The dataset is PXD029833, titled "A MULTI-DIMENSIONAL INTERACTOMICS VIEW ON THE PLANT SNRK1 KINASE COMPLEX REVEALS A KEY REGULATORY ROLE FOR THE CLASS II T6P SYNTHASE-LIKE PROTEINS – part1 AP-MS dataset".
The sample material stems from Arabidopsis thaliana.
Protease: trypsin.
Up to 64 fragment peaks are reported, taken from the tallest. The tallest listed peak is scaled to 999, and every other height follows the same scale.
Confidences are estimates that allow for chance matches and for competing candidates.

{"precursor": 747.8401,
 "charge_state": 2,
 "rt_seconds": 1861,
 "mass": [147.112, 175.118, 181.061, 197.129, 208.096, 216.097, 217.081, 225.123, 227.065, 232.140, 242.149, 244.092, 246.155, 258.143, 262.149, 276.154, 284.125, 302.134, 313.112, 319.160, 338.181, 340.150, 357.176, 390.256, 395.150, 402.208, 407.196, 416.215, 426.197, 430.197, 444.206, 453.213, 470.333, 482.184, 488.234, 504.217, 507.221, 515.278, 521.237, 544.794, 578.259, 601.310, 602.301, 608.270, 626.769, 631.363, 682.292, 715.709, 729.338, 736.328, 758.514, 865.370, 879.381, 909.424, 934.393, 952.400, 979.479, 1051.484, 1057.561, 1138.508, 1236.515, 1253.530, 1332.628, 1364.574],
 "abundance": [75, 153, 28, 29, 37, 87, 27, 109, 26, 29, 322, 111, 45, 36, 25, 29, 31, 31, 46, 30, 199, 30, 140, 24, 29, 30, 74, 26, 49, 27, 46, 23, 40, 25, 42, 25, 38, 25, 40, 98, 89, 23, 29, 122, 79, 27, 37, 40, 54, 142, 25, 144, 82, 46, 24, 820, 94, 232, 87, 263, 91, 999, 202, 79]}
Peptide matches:
- LQDSVSEQSNMEK: 0.99
PTMs: none; Chemical formula: C59H99N17O26S; Calculated monoisotopic mass: 1493.6668 Da; Precursor mass error: -0.8 ppm; Backbone bonds with an ion: 11 of 12; Neutral mass: 1493.666 Da
Fragment assignments: 147.112 is y1, 276.154 is y2, 407.196 is y3, 521.237 is y4, 608.270 is y5, 736.328 is y6, 865.370 is y7, 952.400 is y8, 1138.508 is y10, 1253.530 is y11, 242.149 is b2, 357.176 is b3, 444.206 is b4, 258.143 is y2-H2O, 504.217 is y4-NH3, 934.393 is y8-H2O, 682.292 is y12-H2O++, 225.123 is b2-NH3, 340.150 is b3-NH3, 426.197 is b4-H2O, 416.215 is a4, 216.097 is QS internal, 217.081 is SE internal, 244.092 is QD internal, 284.125 is DSV-H2O internal, 302.134 is DSV internal